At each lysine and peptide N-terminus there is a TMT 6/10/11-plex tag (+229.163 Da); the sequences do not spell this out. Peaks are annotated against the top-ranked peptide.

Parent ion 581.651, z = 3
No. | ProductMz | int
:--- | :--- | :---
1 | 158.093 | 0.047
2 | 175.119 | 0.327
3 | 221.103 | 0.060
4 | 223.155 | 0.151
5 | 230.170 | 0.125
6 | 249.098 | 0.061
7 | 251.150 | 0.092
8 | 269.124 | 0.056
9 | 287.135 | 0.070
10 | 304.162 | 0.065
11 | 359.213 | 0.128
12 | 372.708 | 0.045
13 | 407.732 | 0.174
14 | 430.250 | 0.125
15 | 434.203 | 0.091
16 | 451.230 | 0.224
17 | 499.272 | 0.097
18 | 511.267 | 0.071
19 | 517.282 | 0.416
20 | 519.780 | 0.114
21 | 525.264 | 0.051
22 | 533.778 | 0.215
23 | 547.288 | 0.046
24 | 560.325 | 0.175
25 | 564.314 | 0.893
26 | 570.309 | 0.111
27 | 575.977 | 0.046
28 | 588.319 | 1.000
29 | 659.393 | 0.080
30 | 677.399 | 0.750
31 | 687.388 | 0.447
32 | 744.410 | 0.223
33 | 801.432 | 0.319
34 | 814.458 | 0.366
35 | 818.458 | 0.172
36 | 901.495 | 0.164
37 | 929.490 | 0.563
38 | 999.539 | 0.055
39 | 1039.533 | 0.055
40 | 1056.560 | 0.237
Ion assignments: y1-NH3 = 158.09, y1 = 175.12, int. HI-CO = 223.16, cleaved tag = 230.17, int. HI = 251.15, y2-NH3 = 287.14, y2 = 304.16, b1 = 359.21, y6(2+) = 407.73, b2 = 430.25, y3-NH3 = 434.20, y3 = 451.23, b3-H2O = 499.27, b3 = 517.28, y9-H2O(2+) = 519.78, b9-NH3(2+) = 525.26, b9(2+) = 533.78, y4-NH3 = 547.29, a4 = 560.33, y4 = 564.31, b4-H2O = 570.31, precursor-NH3(3+) = 575.98, b4 = 588.32, y5-H2O = 659.39, y5 = 677.40, b5 = 687.39, b6 = 744.41, b7 = 801.43, y6 = 814.46, a8 = 901.50, b8 = 929.49, y8 = 999.54, y9-NH3 = 1039.53, y9 = 1056.56
Assignment: EASAVGGQHILFER
Match probability: 99%
Modified residues: only the fixed ones
Chemical formula: C74[13C]4H124N21[15N]O23
Calculated monoisotopic mass: 1741.9314 Da
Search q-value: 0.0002
Protein match: Probable cytochrome P450 305a1 (Cyp305a1, Q9VW43)
Organism: Drosophila melanogaster
Measured neutral mass: 1741.931 Da
Stretches of unproven order: none

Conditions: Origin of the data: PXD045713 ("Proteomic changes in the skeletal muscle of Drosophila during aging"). The sample originates from Drosophila melanogaster. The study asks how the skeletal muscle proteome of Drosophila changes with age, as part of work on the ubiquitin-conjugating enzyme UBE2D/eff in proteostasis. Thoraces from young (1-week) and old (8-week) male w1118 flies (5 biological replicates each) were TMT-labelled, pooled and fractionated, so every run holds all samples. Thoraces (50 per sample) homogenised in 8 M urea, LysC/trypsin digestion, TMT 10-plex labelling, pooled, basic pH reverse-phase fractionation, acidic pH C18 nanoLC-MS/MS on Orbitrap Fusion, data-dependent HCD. The sample: run type: fraction series; strain: w1118; material: thorax (skeletal muscle), male; mixed conditions: age 1 week and 8 weeks; fraction: 12. The proteins had been digested by trypsin. Fragmentation by HCD; spectra measured on Orbitrap Fusion.